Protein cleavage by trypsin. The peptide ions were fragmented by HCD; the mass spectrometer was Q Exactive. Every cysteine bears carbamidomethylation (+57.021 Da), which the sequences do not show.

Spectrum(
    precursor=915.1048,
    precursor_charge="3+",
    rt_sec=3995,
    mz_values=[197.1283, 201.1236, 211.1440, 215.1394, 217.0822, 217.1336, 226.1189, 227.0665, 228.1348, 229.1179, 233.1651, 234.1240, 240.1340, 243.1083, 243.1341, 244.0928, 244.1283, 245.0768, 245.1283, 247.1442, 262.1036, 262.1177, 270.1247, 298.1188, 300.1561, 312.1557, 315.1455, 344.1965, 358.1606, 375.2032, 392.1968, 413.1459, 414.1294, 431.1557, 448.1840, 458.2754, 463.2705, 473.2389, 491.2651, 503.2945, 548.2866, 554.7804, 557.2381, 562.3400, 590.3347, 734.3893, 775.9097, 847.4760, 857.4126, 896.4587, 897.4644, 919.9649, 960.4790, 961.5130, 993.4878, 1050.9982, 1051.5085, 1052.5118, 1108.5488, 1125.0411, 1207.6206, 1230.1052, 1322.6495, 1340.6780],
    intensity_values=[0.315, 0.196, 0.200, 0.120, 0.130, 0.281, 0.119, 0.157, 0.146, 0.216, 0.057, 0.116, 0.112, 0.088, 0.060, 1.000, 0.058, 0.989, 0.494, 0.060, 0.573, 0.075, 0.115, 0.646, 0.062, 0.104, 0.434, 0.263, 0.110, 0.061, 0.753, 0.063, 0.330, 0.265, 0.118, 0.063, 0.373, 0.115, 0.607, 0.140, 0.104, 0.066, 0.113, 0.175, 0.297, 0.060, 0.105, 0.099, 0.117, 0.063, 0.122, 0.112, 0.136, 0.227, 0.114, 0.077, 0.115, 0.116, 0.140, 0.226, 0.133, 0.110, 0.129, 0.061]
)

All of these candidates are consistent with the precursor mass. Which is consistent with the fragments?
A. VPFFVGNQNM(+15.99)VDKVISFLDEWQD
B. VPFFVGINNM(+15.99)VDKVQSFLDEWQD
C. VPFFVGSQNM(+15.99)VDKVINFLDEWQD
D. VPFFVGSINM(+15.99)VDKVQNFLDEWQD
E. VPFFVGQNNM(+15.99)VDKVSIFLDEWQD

D. How many b and y ions match? 7 for A, 7 for B, 8 for C, 13 for D and 7 for E.

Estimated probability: 0.99
Interpreted peaks: {"y2-H2O": 244.09, "y2-NH3": 245.08, "internal PFF": 392.20, "b4": 491.27, "y2": 262.10, "a4": 463.27, "b2": 197.13, "b5": 590.33, "y3-NH3": 431.16, "b3": 344.20, "b9": 961.51, "a5": 562.34, "b10": 1108.55, "b11": 1207.62, "b12": 1322.65, "internal VGS-H2O": 226.12, "y3": 448.18, "internal LDE": 358.16, "internal PFFVG": 548.29, "b8": 847.48, "b16 2+": 896.46, "internal NFL": 375.20, "b7": 734.39, "internal VGS": 244.13}